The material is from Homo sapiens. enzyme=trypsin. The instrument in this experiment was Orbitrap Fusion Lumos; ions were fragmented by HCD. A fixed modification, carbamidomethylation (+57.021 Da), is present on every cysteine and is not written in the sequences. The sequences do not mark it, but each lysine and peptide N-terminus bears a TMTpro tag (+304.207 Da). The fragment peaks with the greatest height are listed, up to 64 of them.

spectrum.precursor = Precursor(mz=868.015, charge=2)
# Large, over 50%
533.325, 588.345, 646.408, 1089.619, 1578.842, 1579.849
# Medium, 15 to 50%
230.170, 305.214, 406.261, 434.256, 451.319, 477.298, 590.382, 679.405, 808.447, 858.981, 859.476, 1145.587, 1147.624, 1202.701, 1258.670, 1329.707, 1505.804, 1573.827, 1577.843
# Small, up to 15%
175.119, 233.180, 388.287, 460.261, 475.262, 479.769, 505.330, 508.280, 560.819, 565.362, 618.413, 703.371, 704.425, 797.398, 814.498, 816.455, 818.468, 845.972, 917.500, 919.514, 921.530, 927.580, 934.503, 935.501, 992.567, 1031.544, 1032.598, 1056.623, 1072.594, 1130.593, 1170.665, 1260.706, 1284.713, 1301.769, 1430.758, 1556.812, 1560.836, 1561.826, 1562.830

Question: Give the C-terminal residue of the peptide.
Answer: K, lysine.

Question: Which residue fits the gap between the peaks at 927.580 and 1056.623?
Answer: With a residue mass of 129.043, glutamate (E) matches the gap of 129.043.

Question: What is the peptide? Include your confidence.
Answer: EVLPALENNK (very high, 99%)

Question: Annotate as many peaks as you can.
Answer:
305.214,intact tag
406.261,a1
434.256,b1
451.319,y1
505.330,a2
533.325,b2
565.362,y2
618.413,a3
646.408,b3
679.405,y3
808.447,y4
814.498,b5
921.530,y5
927.580,b6
992.567,y6
1056.623,b7
1072.594,y7-NH3
1089.619,y7
1170.665,b8
1202.701,y8
1284.713,b9
1301.769,y9

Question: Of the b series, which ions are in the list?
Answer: b1, b2, b3, b5, b6, b7, b8 and b9.

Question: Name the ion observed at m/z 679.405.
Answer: m/z 679.405 represents y3, namely the last 3 residues (NNK), charge 1+.

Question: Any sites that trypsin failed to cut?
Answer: Count: 0.